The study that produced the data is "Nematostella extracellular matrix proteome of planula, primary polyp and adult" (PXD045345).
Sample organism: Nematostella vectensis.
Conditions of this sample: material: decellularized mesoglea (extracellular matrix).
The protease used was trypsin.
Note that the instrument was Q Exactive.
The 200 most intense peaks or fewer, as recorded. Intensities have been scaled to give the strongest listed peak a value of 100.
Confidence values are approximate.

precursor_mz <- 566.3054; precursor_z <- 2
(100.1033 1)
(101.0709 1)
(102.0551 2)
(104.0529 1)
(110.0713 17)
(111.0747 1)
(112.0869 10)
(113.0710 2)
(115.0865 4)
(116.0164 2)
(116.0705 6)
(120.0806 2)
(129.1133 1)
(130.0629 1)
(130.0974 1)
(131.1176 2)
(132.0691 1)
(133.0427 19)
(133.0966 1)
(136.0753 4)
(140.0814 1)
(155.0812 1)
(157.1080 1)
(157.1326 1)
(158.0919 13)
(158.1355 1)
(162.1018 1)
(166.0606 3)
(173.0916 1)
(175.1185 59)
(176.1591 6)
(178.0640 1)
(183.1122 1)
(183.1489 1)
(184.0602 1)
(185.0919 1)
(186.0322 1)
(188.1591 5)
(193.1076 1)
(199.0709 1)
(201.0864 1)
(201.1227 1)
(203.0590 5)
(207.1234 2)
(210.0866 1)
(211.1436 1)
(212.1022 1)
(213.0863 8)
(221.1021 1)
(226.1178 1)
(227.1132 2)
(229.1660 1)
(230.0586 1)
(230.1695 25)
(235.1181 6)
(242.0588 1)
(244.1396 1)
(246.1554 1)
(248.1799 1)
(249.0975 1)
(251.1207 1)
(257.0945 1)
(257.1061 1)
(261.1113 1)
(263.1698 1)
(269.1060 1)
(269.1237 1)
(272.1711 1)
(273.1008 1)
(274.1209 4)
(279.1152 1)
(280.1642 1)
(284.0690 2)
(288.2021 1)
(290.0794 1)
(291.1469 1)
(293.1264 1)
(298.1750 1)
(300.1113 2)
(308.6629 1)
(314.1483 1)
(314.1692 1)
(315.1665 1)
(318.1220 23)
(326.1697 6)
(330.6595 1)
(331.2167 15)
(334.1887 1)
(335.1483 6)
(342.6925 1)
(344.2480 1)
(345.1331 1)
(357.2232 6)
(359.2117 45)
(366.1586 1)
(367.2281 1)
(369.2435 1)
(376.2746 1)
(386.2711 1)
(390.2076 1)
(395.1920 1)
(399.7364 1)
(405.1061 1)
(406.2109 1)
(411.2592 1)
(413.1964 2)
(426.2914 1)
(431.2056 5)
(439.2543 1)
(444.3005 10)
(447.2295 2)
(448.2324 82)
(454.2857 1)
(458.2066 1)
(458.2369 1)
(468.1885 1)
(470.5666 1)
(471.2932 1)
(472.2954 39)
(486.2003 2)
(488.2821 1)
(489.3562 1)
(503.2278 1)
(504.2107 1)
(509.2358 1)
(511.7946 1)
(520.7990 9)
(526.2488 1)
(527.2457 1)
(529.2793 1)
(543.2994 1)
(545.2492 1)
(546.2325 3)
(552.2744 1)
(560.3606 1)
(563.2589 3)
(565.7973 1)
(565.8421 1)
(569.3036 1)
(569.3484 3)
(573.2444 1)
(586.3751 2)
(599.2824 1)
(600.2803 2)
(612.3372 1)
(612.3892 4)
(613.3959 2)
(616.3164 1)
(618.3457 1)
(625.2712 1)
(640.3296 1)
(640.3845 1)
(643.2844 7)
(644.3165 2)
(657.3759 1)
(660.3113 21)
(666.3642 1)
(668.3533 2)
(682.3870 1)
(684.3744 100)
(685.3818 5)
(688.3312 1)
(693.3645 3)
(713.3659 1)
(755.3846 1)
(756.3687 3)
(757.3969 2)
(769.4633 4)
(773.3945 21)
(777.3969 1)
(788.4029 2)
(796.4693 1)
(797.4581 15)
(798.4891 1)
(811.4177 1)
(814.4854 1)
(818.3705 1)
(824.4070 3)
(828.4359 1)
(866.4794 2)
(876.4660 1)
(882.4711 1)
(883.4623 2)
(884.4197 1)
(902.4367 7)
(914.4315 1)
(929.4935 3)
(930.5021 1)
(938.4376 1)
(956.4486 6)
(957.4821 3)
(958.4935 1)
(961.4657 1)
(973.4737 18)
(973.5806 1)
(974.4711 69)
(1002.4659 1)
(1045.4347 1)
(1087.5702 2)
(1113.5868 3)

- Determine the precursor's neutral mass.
  1130.596 Da. Working: subtract the proton mass 1.00728 from the m/z, then multiply by 2.

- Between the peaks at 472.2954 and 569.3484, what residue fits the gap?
  The gap equals 97.0530 and corresponds to proline (P), which has a residue mass of 97.0528.

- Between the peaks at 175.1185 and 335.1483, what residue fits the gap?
  Observed 160.0298, residue mass 160.0306, matched to cysteine (C) with carbamidomethylation.

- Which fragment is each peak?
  {"102.0551": "immonium E", "112.0869": "immonium R-17", "129.1133": "immonium R", "133.0427": "immonium C(cam)", "157.1080": "y1-18", "158.0919": "y1-17", "175.1185": "y1", "183.1489": "internal-LP-28", "185.0919": "internal-PD-28", "211.1436": "internal-LP", "213.0863": "internal-PD", "230.1695": "cleaved tag", "274.1209": "internal-IC[+57.0215]", "318.1220": "y2-17", "326.1697": "internal-LPD", "330.6595": "y5^2", "331.2167": "a1", "335.1483": "y2", "359.2117": "b1", "431.2056": "y3-17", "439.2543": "internal-LPDI", "444.3005": "a2", "448.2324": "y3", "454.2857": "b2-18", "472.2954": "b2", "486.2003": "internal-PDIC[+57.0215]", "545.2492": "y4-18", "546.2325": "y4-17", "563.2589": "y4", "569.3484": "b3", "643.2844": "y5-17", "660.3113": "y5", "666.3642": "b4-18", "684.3744": "b4", "685.3818": "b4 iso1", "755.3846": "y6-18", "756.3687": "y6-17", "769.4633": "a5", "773.3945": "y6", "797.4581": "b5", "929.4935": "a6", "930.5021": "a6 iso1", "957.4821": "b6", "958.4935": "b6 iso1"}

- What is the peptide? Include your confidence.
  [+229.1629]-ELPDIC[+57.0215]R
Match probability: 99%

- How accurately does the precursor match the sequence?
  The calculated m/z equals 566.3051; accordingly, the error equals +0.5 ppm.

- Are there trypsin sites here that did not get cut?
  Zero missed sites.

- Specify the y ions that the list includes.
  y1, y2, y3, y4, y5 and y6.

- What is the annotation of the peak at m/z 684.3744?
  The ion observed at m/z 684.3744 is b4. It represents the first 4 residues (ELPD), charge 1+.